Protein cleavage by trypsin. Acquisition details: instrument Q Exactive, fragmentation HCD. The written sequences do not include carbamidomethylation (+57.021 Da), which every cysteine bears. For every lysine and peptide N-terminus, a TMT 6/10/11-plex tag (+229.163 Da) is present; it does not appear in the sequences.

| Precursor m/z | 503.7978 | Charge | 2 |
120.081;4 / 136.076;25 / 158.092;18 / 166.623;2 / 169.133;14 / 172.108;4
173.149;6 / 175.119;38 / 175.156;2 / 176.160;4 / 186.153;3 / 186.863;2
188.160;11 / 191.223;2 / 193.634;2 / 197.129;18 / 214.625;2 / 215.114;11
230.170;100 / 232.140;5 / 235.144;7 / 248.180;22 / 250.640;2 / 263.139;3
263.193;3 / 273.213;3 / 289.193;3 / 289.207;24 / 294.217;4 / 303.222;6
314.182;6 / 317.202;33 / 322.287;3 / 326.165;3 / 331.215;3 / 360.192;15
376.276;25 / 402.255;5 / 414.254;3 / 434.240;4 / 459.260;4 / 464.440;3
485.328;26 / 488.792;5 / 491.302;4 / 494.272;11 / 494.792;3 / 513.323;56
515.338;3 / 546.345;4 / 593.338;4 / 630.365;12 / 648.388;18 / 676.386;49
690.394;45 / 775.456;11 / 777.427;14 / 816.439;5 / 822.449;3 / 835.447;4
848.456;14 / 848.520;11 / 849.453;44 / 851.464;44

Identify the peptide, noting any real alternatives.
SPVYVGR
How sure: 99%

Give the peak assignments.
136.076,immonium Y
158.092,y1-NH3
169.133,int(PV-CO)
175.119,y1
197.129,int(PV)
215.114,y2-NH3
230.170,whole tag
232.140,y2
235.144,int(VY-CO)
263.139,int(VY)
289.207,a1
314.182,y3-NH3
317.202,b1
360.192,int(PVY)
414.254,b2
459.260,int(PVYV)
485.328,a3
494.272,y4
494.792,p-H2O++
513.323,b3
593.338,y5
648.388,a4
676.386,b4
690.394,y6
775.456,b5